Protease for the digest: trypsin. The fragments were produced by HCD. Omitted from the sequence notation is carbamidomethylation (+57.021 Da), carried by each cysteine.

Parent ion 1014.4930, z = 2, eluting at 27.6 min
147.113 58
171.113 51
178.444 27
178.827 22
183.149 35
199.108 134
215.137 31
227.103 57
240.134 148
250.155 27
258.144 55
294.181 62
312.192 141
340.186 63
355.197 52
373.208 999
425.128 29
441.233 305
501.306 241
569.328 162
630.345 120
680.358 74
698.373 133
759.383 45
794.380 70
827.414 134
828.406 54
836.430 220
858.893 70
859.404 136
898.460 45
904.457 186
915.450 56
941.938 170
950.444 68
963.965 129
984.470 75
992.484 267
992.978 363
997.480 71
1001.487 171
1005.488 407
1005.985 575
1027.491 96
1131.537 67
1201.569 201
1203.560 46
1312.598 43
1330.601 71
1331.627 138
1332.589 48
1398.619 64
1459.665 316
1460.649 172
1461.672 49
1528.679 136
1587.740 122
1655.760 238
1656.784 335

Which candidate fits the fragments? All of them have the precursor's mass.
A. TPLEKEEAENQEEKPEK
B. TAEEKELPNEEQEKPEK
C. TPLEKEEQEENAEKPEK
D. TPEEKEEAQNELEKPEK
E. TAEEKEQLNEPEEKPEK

(A)

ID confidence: 99%
Assignments: 147.113 [y1], 171.113 [a2], 199.108 [b2], 227.103 [internal PE], 258.144 [y2-H2O], 294.181 [b3-H2O], 312.192 [b3], 340.186 [internal PLE], 355.197 [y3-H2O], 373.208 [y3], 441.233 [b4], 501.306 [y4], 569.328 [b5], 630.345 [y5], 680.358 [b6-H2O], 698.373 [b6], 759.383 [y6], 794.380 [y13++], 827.414 [b7], 858.893 [y14++], 898.460 [b8], 915.450 [y15++], 963.965 [y16++], 984.470 [y8-NH3], 1001.487 [y8], 1005.488 [precursor-H2O++], 1005.985 [precursor-NH3++], 1027.491 [b9], 1201.569 [y10], 1312.598 [y11-H2O], 1330.601 [y11], 1398.619 [b12], 1459.665 [y12], 1587.740 [y13], 1655.760 [b14]